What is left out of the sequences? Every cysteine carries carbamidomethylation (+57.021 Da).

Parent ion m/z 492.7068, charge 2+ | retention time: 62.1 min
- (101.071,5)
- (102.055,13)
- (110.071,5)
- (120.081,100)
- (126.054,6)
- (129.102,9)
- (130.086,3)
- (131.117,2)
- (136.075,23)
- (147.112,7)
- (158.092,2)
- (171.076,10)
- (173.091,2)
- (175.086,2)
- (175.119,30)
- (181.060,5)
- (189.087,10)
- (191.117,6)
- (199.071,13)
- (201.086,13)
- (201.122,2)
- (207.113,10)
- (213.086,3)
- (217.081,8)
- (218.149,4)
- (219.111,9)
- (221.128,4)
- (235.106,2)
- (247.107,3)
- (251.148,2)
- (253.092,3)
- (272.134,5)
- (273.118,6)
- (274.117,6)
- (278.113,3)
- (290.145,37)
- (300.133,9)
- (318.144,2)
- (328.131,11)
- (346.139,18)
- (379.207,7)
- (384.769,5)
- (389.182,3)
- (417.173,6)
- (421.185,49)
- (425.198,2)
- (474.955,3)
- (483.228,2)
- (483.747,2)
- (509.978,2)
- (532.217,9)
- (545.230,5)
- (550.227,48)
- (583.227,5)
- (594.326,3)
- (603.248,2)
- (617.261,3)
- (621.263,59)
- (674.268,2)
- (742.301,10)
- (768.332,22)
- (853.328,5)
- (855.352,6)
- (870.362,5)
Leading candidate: ESFAEMN(deam)R
How sure: 99%
Chemical formula: C40H61N11O16S
Matched intensity: 71%
Bonds covered: 6 of 7
Protein match: Cytochrome c oxidase subunit 4 isoform 1, mitochondrial (COX4I1, P13073)
Protein positions: 88-95
Taxon: Homo sapiens
Residues whose order the peaks leave open: E1-S2
Fragment annotation: 175.119 y1, 290.145 y2, 421.185 y3, 550.227 y4, 621.263 y5, 768.332 y6, 217.081 b2, 158.092 y1-NH3, 272.134 y2-H2O, 273.118 y2-NH3, 532.217 y4-H2O, 603.248 y5-H2O, 199.071 b2-H2O, 346.139 b3-H2O, 417.173 b4-H2O, 102.055 a1, 189.087 a2, 173.091 internal AE-CO, 191.117 internal FA-CO, 201.086 internal AE, 207.113 internal SF-CO, 219.111 internal FA, 235.106 internal SF, 120.081 immonium F

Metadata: Sample from Homo sapiens. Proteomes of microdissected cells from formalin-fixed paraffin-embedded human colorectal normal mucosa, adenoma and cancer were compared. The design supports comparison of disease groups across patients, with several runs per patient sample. Recorded for this sample: material: colorectal tissue, microdissected cells (FFPE); clinical group: normal mucosa. Protease: trypsin. The spectra were recorded with HCD fragmentation.